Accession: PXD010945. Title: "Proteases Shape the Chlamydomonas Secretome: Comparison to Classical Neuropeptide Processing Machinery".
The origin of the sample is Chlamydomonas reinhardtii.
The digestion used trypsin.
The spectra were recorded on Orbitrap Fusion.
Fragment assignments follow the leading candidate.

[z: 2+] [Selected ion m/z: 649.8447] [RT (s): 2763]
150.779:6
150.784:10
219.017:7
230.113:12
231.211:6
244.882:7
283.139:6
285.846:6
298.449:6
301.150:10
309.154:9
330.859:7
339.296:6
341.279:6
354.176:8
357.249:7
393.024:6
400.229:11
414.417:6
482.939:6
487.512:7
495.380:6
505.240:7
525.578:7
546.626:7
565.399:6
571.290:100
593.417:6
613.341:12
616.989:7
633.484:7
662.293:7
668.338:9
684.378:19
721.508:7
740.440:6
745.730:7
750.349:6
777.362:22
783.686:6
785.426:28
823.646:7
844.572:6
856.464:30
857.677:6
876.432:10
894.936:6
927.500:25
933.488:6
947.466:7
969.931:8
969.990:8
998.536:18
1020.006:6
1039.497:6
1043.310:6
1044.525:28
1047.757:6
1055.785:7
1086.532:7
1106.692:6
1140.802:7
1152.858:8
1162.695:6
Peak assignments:
y4	400.23
y7	613.34
y8	684.38
y9	785.43
y10	856.46
y11	927.50
y12	998.54
b3	230.11
b4	301.15
b4-18	283.14
b5-18	354.18
b9-18	668.34
Candidate: SAAAAAATAAAAGAPR [99%]
PTMs: none
Precursor mass error: +0.8 ppm
Bonds covered: 8 of 15
Protein match: Survival protein SurE-like phosphatase/nucleotidase domain-containing protein (CHLRE_03g171600v5, A0A2K3DX37)
Protein's organism: Chlamydomonas reinhardtii
Neutral mass: 1297.675 Da